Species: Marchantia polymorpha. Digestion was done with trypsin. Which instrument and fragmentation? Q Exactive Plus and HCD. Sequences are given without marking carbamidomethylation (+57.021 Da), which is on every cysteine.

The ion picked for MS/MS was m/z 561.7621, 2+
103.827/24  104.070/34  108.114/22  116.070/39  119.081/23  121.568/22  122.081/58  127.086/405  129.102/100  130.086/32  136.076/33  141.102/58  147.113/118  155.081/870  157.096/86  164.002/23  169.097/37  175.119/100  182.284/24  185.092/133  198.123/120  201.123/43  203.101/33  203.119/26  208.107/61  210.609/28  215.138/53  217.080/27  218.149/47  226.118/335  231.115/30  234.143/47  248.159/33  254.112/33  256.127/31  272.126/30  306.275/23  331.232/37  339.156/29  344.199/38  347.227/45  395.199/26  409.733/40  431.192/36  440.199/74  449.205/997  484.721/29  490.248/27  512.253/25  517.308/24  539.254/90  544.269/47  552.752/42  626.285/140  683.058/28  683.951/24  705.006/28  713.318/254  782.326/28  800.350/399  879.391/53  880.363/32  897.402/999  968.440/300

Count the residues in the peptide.
12 amino acid residues.

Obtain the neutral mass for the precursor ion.
Subtract 1.00728 from the m/z and multiply the result by 2: 1121.510 Da.

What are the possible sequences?
1. GPAPSSSGSGYR: 0.99

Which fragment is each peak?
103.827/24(unassigned)  104.070/34(unassigned)  108.114/22(unassigned)  116.070/39(unassigned)  119.081/23(unassigned)  121.568/22(unassigned)  122.081/58(unassigned)  127.086/405(a2+)  129.102/100(unassigned)  130.086/32(unassigned)  136.076/33(imm Y)  141.102/58(internal PA-CO)  147.113/118(unassigned)  155.081/870(b2+)  157.096/86(internal PS-CO)  164.002/23(unassigned)  169.097/37(internal PA)  175.119/100(y1+)  182.284/24(unassigned)  185.092/133(internal PS)  198.123/120(a3+)  201.123/43(unassigned)  203.101/33(unassigned)  203.119/26(unassigned)  208.107/61(b3-H2O+)  210.609/28(unassigned)  215.138/53(unassigned)  217.080/27(unassigned)  218.149/47(unassigned)  226.118/335(b3+)  231.115/30(unassigned)  234.143/47(unassigned)  248.159/33(unassigned)  254.112/33(unassigned)  256.127/31(internal APS)  272.126/30(unassigned)  306.275/23(unassigned)  331.232/37(unassigned)  339.156/29(unassigned)  344.199/38(unassigned)  347.227/45(unassigned)  395.199/26(y3+)  409.733/40(unassigned)  431.192/36(unassigned)  440.199/74(y9-H2O++)  449.205/997(y9++)  484.721/29(y10++)  490.248/27(unassigned)  512.253/25(unassigned)  517.308/24(unassigned)  539.254/90(y5+)  544.269/47(unassigned)  552.752/42(parent-H2O++)  626.285/140(y6+)  683.058/28(unassigned)  683.951/24(unassigned)  705.006/28(unassigned)  713.318/254(y7+)  782.326/28(unassigned)  800.350/399(y8+)  879.391/53(y9-H2O+)  880.363/32(unassigned)  897.402/999(y9+)  968.440/300(y10+)

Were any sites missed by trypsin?
No missed sites.